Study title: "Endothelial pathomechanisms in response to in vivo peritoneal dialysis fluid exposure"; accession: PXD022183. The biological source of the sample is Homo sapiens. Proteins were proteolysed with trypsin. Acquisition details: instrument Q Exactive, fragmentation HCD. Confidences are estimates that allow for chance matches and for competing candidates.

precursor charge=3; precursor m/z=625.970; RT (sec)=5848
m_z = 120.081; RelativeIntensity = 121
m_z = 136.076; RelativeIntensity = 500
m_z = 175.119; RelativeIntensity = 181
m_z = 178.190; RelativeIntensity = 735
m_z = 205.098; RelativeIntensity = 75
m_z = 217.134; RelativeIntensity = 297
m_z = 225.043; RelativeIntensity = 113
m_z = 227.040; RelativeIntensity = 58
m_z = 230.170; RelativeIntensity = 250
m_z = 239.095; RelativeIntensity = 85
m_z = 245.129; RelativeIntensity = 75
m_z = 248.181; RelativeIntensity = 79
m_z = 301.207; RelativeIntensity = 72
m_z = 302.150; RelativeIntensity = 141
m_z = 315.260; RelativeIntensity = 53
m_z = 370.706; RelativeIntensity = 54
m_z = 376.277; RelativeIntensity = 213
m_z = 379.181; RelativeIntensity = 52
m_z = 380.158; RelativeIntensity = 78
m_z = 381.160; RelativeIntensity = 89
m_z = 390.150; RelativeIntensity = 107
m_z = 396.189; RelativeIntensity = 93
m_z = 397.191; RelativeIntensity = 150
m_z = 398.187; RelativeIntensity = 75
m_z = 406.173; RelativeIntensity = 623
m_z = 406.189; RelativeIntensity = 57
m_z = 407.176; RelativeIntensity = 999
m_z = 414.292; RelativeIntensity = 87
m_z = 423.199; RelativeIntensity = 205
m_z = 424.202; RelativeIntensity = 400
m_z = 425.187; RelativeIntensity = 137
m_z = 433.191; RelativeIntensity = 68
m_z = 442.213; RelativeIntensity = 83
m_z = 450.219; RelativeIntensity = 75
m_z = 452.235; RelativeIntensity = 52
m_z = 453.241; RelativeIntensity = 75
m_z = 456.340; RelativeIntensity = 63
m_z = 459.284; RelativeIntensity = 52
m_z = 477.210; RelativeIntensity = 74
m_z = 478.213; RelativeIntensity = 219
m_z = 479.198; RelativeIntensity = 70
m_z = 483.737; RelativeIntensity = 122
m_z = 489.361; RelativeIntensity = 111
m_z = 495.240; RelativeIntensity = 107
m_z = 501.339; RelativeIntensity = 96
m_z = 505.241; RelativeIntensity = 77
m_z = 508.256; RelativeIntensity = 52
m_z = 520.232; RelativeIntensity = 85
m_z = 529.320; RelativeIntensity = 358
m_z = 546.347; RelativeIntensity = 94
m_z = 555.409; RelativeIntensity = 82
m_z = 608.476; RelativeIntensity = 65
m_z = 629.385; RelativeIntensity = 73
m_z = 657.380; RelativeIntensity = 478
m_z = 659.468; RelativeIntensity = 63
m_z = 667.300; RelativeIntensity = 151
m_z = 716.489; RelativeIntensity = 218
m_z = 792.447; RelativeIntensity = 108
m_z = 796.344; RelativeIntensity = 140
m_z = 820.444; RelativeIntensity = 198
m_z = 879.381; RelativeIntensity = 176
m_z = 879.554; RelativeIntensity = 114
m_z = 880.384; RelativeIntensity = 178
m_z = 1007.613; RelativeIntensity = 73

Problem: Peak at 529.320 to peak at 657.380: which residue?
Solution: The spacing comes out at 128.060. That corresponds to glutamine (Q), residue mass 128.059.

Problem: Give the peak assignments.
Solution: 120.08: imm. F | 136.08: imm. Y | 175.12: y1+ | 230.17: whole tag | 301.21: b1+ | 406.19: y3+ | 414.29: b2+ | 520.23: y4+ | 529.32: b3+ | 629.39: a4+ | 657.38: b4+ | 667.30: y5+ | 792.45: a5+ | 796.34: y6+ | 820.44: b5+ | 879.38: y7-CH4SO+ | 880.38: y7-CH4SO+ M+1

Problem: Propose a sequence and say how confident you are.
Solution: [TMT6plex]-ALDQYLM[Oxidation]EFNAC[Carbamidomethyl]R
How sure: 0.99

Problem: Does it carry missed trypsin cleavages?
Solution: No site was missed.

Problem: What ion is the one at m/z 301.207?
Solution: It is b1+ at m/z 301.207: the first residue (A), charge 1+.

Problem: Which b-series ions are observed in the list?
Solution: b1, b2, b3, b4 and b5.

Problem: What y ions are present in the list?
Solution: y1, y3, y4, y5 and y6.